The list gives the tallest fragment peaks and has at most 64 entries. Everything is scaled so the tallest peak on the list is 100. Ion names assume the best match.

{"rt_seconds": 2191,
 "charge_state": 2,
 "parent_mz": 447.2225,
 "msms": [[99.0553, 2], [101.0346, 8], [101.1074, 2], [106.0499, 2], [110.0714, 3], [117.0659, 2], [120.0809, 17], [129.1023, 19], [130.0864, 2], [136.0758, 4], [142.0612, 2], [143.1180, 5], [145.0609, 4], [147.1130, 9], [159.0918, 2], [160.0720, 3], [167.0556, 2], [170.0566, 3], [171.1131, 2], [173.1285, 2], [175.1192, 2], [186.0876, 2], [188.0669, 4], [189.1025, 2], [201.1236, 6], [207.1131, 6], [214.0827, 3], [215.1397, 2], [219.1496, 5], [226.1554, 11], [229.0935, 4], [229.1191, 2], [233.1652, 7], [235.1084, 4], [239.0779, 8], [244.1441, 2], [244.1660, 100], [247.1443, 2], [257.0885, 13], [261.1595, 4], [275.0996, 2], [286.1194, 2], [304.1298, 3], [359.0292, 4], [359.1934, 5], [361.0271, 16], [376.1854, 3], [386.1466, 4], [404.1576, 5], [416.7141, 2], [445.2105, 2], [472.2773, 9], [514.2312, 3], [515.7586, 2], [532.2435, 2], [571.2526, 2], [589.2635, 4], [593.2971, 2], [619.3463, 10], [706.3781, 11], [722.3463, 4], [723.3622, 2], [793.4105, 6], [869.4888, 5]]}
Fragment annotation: 101.03 [b1], 101.11 [imm K], 120.08 [imm F], 129.10 [y1-H2O], 130.09 [y1-NH3], 147.11 [y1], 160.07 [a2], 170.06 [b2-H2O], 188.07 [b2], 201.12 [int(LD-CO)], 207.11 [int(SF-CO)], 226.16 [y2-H2O], 229.12 [int(LD)], 233.17 [int(FL-CO)], 235.11 [int(SF)], 244.17 [y2], 257.09 [b3-H2O], 261.16 [int(FL)], 275.10 [b3], 359.19 [y3], 376.19 [int(FLD)], 404.16 [b4-H2O], 472.28 [y4], 619.35 [y5], 706.38 [y6], 793.41 [y7]
Call: [+43.0058]-GSSFLDPK (confidence 90%)
Modifications: carbamylation on the N-terminus | Chemical formula: C39H60N10O14 | Mass error: +1.6 ppm | Matched intensity: 69% | Cleavages seen: 7 of 7 | Residues the ladder does not order: none

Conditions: In terms of species, the sample is from Arabidopsis thaliana. The sample: material: whole seedlings; time: 11 days old. Enzymatic digestion was performed using trypsin. For these measurements the instrument was Orbitrap Fusion Lumos and fragmentation was done by HCD.